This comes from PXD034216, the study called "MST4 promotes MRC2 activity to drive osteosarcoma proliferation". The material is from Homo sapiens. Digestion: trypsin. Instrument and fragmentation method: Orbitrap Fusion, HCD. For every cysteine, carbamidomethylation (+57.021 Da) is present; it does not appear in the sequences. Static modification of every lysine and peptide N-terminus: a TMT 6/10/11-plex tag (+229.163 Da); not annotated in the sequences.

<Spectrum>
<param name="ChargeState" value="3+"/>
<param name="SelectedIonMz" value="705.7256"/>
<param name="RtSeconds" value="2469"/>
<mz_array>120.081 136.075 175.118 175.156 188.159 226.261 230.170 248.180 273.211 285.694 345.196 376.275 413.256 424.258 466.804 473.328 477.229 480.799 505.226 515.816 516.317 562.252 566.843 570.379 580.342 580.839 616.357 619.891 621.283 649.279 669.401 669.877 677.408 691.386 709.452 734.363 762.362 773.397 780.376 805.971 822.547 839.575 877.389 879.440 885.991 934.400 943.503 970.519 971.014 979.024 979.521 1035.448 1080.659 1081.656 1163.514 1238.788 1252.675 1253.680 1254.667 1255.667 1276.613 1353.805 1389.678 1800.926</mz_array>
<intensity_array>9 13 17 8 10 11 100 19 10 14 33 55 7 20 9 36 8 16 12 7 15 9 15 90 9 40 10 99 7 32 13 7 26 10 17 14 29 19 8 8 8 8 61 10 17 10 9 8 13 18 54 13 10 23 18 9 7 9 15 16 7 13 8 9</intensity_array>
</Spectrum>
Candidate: DCGSLN(+0.98)GTQILRPPK, confident
Modifications: deamidation on N6 | Error: -0.5 ppm | Matched intensity: 62% | Bonds covered: 14 of 14 | From protein: Mediator of DNA damage checkpoint protein 1 (MDC1, Q14676) | Residues: 91-105 | Observed mass: 2114.155 Da | Order not fixed by the main ion series: none
Interpreted peaks:
y1	376.275
y2	473.328
y3	570.379
y3 2+	285.694
y5	839.575
y9	1238.788
y9 2+	619.891
y10	1353.805
y10 2+	677.408
y13 2+	805.971
y14 2+	885.991
b1	345.196
b2	505.226
b3	562.252
b4	649.279
b5	762.362
b6	877.389
b7	934.400
b8	1035.448
b9	1163.514
b10	1276.613
b11	1389.678
b12 2+	773.397
y4-NH3	709.452
y5-NH3	822.547
a2	477.229
a4	621.283
a5	734.363
intact tag	230.170